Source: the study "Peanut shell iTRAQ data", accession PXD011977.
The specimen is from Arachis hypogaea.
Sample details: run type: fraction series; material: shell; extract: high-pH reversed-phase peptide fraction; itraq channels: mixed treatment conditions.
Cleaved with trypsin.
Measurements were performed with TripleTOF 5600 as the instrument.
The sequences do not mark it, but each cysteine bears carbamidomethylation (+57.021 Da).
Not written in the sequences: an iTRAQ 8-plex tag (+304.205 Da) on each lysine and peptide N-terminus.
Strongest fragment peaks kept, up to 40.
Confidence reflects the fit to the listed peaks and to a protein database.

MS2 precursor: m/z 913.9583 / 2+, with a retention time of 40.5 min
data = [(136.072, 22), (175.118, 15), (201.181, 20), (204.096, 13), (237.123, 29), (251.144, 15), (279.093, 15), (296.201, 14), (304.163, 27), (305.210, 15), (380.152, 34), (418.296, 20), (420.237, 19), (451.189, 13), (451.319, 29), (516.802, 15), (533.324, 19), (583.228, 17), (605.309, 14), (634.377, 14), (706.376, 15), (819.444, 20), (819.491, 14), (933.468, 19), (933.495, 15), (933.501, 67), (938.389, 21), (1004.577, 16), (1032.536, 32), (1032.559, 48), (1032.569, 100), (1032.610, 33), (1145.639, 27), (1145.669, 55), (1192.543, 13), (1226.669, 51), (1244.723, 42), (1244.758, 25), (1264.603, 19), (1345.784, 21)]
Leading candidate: DGQTLNVLVTYDAN, probability 99%
Error: -18.8 ppm | Explained intensity: 26% | Cleavages seen: 10 of 13 | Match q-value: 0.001 | Neutral mass: 1825.902 Da | Termini: one end was not made by the enzyme | Residues the ladder does not order: G2-Q3, Y11-D12, A13-N14
Labelled peaks: 204.096 y2; 305.210 cleaved tag; 420.237 b1; 583.228 y5; 605.309 b3; 706.376 b4; 819.444 b5; 933.495 b6; 1032.559 b7; 1145.639 b8; 1244.723 b9; 1345.784 b10